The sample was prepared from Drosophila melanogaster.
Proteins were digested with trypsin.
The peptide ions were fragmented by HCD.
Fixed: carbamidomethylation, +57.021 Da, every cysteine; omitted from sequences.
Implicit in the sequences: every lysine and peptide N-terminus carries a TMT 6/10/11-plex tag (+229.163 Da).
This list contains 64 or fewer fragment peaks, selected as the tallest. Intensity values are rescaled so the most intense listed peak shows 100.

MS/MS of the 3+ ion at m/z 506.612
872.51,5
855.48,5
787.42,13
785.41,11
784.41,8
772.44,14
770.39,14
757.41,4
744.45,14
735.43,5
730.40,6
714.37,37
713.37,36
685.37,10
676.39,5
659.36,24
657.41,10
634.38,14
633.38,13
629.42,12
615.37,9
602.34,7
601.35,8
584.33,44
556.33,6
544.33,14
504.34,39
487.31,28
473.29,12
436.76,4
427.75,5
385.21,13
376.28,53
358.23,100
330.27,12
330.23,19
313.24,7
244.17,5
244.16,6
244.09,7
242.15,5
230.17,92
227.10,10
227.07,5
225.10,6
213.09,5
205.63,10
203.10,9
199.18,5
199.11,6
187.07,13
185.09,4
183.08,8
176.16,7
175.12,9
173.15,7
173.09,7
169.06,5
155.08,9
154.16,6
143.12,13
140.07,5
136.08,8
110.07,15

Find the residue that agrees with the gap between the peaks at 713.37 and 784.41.
The distance between the peaks is 71.04, which fits the residue mass of alanine (A), 71.04.

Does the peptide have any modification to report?
Modifications to report: none.

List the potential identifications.
1) QPEEATEQK (0.99)

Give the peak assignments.
tag ion (230.17) | y2-NH3(2+) (244.16) | a1 (330.23) | b1 (358.23) | y1 (376.28) | y2-NH3 (487.31) | y2 (504.34) | a3 (556.33) | b3 (584.33) | y3-H2O (615.37) | y3 (633.38) | a4 (685.37) | b4 (713.37) | b5 (784.41)

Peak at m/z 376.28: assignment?
m/z 376.28 = y1; the last residue (K), charge 1+.